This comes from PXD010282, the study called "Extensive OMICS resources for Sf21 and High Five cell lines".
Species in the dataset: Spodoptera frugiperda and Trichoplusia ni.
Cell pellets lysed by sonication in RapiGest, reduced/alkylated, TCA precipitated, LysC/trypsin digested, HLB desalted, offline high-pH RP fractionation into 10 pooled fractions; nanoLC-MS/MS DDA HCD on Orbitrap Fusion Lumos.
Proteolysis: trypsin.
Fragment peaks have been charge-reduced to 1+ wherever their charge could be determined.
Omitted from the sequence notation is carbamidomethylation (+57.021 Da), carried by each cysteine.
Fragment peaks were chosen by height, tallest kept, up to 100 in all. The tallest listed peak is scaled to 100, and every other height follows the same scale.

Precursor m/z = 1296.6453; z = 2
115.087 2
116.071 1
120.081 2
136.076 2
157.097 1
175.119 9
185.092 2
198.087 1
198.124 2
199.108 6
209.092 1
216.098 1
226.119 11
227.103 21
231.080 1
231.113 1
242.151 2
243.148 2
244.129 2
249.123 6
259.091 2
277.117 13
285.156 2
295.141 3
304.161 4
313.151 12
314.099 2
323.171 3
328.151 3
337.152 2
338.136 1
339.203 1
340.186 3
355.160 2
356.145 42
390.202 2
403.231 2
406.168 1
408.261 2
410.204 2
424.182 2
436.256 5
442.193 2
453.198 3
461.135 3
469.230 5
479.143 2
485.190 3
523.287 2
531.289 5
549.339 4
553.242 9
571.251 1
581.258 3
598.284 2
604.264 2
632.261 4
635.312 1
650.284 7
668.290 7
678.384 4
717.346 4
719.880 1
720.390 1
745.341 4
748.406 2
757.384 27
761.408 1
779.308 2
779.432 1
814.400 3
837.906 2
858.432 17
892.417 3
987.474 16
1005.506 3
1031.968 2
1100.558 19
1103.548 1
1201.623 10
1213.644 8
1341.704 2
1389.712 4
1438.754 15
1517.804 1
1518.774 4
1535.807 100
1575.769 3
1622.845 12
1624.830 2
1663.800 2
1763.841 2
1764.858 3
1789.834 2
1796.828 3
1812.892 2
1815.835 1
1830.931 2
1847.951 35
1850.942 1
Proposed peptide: EFLPEEPQSPPQIIETPEQVER, almost certain
Monoisotopic mass: 2591.2755 Da; Neutral mass: 2591.276 Da
Fragment assignments: 1535.807 [y(13)], 356.145 [int PEE], 1847.951 [y(16)], 757.384 [y(6)], 227.103 [int PE], 1100.558 [y(9)], 858.432 [y(7)], 987.474 [y(8)], 1438.754 [y(12)], 277.117 [b(2)], 313.151 [int PQS], 1622.845 [y(14)], 226.119 [int PQ], 175.119 [y(1)], 1213.644 [y(10)], 668.290 [int PEEPQS], 249.123 [a(2)], 199.108 [int TP], 436.256 [int PPQI], 531.289 [y(4)], 469.230 [int LPEE], 549.339 [int PPQII], 717.346 [a(6)], 304.161 [y(2)], 745.341 [b(6)], 1518.774 [y(13)-NH3], 678.384 [int PPQIIE], 581.258 [int PEEPQ], 323.171 [int PPQ], 328.151 [int ETP], 340.186 [int LPE], 453.198 [int PEEP], 295.141 [int PQS-H2O], 337.152 [int EPQ-H2O], 120.081 [imm(F)], 598.284 [b(5)-H2O], 355.160 [int EPQ], 242.151 [int QI], 403.231 [y(3)], 1341.704 [y(11)], 198.124 [int PQ-CO], 185.092 [int SP], 259.091 [int EE], 410.204 [int PQSP], 1830.931 [y(16)-NH3], 442.193 [int EPQS], 390.202 [b(3)], 338.136 [int PEE-H2O], 635.312 [int PQSPPQ], 157.097 [int SP-CO], 209.092 [int PE-H2O], 339.203 [int PQI], 1517.804 [y(13)-H2O], 198.087 [int QS-H2O], 719.880 [y(12)^2], 216.098 [int QS]